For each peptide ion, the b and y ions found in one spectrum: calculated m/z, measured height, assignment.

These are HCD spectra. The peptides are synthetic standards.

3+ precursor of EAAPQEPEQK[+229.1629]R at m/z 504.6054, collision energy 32
<pre>
[620.846, 100] [y8^2+]
[443.769, 41] [y5^2+]
[572.320, 39] [y7^2+]
[508.290, 32] [y6^2+]
[656.365, 18] [y9^2+]
[201.087, 9] [b2]
[175.119, 6] [y1]
[886.531, 5] [y5]
[691.883, 4] [y10^2+]
[330.721, 3] [y3^2+]
[1015.573, 2] [y6]
[272.124, 1] [b3]
</pre>

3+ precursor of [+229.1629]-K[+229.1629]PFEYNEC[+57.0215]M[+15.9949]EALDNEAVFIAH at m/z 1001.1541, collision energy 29
<pre>
[156.077, 100] [y1]
[227.114, 79] [y2]
[937.447, 52] [b11^2+]
[487.266, 42] [y4]
[901.928, 39] [b10^2+]
[993.989, 36] [b12^2+]
[587.428, 30] [b1]
[1051.502, 30] [b13^2+]
[1208.564, 30] [b16^2+]
[340.198, 27] [y3]
[683.874, 27] [b7^2+]
[763.889, 27] [b8^2+]
[1258.098, 24] [b17^2+]
[837.407, 18] [b9^2+]
[1173.045, 18] [b15^2+]
[480.800, 15] [b4^2+]
[1015.484, 15] [y9]
[1331.632, 15] [b18^2+]
[619.353, 12] [b6^2+]
[900.457, 12] [y8]
[1128.568, 12] [y10]
[1199.605, 12] [y11]
[294.218, 9] [b1^2+]
[562.331, 9] [b5^2+]
[586.335, 9] [y5]
[657.372, 9] [y6]
[1108.524, 9] [b14^2+]
[960.592, 6] [b4]
[1366.741, 6] [b7]
[1388.174, 6] [b19^2+]
[786.414, 3] [y7]
[818.361, 3] [y14^2+]
[1123.655, 3] [b5]
[1237.698, 3] [b6]
[1328.648, 3] [y12]
</pre>

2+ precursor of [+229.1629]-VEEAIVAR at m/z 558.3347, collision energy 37
<pre>
[175.119, 100] [y1]
[658.361, 87] [b4]
[771.445, 74] [b5]
[587.324, 30] [b3]
[787.431, 30] [y7]
[870.513, 28] [b6]
[529.346, 26] [y5]
[941.551, 20] [b7]
[329.239, 19] [b1]
[458.281, 16] [b2]
[246.156, 7] [y2]
[345.224, 5] [y3]
</pre>

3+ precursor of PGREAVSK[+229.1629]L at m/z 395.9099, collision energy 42
<pre>
[511.262, 100] [b5]
[576.392, 80] [y3]
[440.225, 72] [b4]
[489.360, 56] [y2]
[311.183, 44] [b3]
[220.616, 39] [b4^2+]
[256.135, 36] [b5^2+]
[132.102, 29] [y1]
[610.331, 14] [b6]
[544.835, 10] [y8^2+]
[155.081, 9] [b2]
[675.460, 6] [y4]
[156.095, 5] [b3^2+]
[697.363, 3] [b7]
[305.669, 2] [b6^2+]
[527.814, 2] [b8^2+]
[746.497, 2] [y5]
[349.185, 1] [b7^2+]
[875.540, 1] [y6]
</pre>

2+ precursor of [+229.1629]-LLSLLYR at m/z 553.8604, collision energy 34
<pre>
[175.119, 100] [y1]
[769.539, 66] [b5]
[656.454, 59] [b4]
[343.254, 41] [b1]
[764.466, 31] [y6]
[543.370, 29] [b3]
[456.338, 18] [b2]
[932.602, 18] [b6]
[651.382, 15] [y5]
[338.182, 8] [y2]
[564.350, 5] [y4]
[451.266, 4] [y3]
</pre>

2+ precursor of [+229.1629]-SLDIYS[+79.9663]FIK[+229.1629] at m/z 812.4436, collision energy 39
<pre>
[545.313, 100] [b3]
[376.276, 52] [y1]
[317.202, 26] [b1]
[658.397, 26] [b4]
[489.360, 19] [y2]
[430.286, 14] [b2]
[636.428, 13] [y3]
[821.461, 12] [b5]
</pre>

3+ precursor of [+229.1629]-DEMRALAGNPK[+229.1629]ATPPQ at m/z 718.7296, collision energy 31
<pre>
[341.182, 100] [y3]
[907.503, 35] [b13^2+]
[244.129, 27] [y2]
[605.343, 25] [y10^2+]
[856.980, 13] [b12^2+]
[594.306, 6] [b9^2+]
[821.461, 6] [b11^2+]
[474.240, 5] [b2]
[147.076, 4] [y1]
[345.197, 4] [b1]
[442.230, 4] [y4]
[840.974, 4] [y14^2+]
[381.194, 3] [b4^2+]
[1187.604, 3] [b9]
[416.713, 2] [b5^2+]
[508.773, 2] [b7^2+]
[697.404, 2] [y12^2+]
[905.496, 2] [y15^2+]
[967.577, 2] [y7]
</pre>

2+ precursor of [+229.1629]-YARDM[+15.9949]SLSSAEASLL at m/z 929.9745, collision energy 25
<pre>
[807.885, 100] [b13^2+]
[864.427, 79] [b14^2+]
[764.369, 48] [b12^2+]
[728.851, 41] [b11^2+]
[245.186, 10] [y2]
[735.399, 10] [b4]
[664.329, 6] [b10^2+]
[393.234, 3] [b1]
[541.779, 3] [b7^2+]
[585.295, 3] [b8^2+]
[628.811, 3] [b9^2+]
[1082.550, 3] [b7]
[1327.651, 3] [b10]
[1456.694, 3] [b11]
[1527.731, 3] [b12]
[332.218, 2] [y3]
[403.255, 2] [y4]
[532.298, 2] [y5]
[777.399, 2] [y8]
[1169.582, 2] [b8]
[1614.763, 2] [b13]
</pre>

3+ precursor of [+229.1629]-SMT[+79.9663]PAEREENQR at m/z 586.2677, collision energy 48
<pre>
[175.119, 100] [y1]
[317.202, 72] [b1]
[448.243, 51] [b2]
[546.263, 35] [y4]
[675.306, 35] [y5]
[417.220, 30] [y3]
[564.773, 27] [y9^2+]
[416.207, 17] [y6^2+]
[303.178, 13] [y2]
[480.728, 7] [y7^2+]
[797.347, 5] [b5]
</pre>